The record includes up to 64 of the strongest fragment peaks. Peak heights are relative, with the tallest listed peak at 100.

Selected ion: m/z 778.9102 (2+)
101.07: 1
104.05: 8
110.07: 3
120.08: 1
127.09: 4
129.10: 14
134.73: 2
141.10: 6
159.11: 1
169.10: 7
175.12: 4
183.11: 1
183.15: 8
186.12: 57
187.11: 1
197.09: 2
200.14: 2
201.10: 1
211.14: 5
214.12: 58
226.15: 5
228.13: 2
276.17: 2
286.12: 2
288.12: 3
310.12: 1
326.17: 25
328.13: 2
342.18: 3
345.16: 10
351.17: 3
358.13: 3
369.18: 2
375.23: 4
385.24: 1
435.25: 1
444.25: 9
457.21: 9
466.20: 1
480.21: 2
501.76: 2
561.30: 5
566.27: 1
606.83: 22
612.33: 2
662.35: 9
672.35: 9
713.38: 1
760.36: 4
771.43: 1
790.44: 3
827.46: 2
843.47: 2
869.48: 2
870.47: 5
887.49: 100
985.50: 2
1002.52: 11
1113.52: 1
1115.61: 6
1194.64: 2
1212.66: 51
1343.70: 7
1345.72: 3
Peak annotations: 104.05 (imm. M); 175.12 (y1); 183.15 (internal PL-CO); 186.12 (a2); 197.09 (b2-NH3); 211.14 (internal PL); 214.12 (b2); 226.15 (internal PK); 276.17 (y2); 288.12 (internal TGE); 326.17 (internal PLD); 328.13 (b3-NH3); 342.18 (internal MPL); 345.16 (b3); 375.23 (y3); 435.25 (y8-H2O^2+); 444.25 (y8^2+); 457.21 (internal MPLD); 501.76 (y9^2+); 561.30 (y5); 606.83 (y11^2+); 612.33 (internal PKTGEV); 662.35 (y6); 672.35 (y12^2+); 790.44 (y7); 869.48 (y8-H2O); 870.47 (y8-NH3); 887.49 (y8); 985.50 (y9-NH3); 1002.52 (y9); 1115.61 (y10); 1194.64 (y11-H2O); 1212.66 (y11); 1343.70 (y12)
First choice: NVMPLDPKTGEVTR, confident
Chemical formula: C66H113N19O22S; Calculated monoisotopic mass: 1555.8028 Da; Bond coverage: 11 of 13; From protein: Large ribosomal subunit protein uL24 (rplX, P0CI78); Location: 67-80; Taxon: Bacillus subtilis; Observed mass: 1555.806 Da; Peptide ends: one end was not made by the enzyme

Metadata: The biological material was derived from Bacillus subtilis subsp. subtilis str. 168. Recorded for this sample: strain: 168 trp+; material: cells (intracellular proteins); extract: Lys-C digest; method: Q Exactive, HCD. Precursor fragmentation: HCD.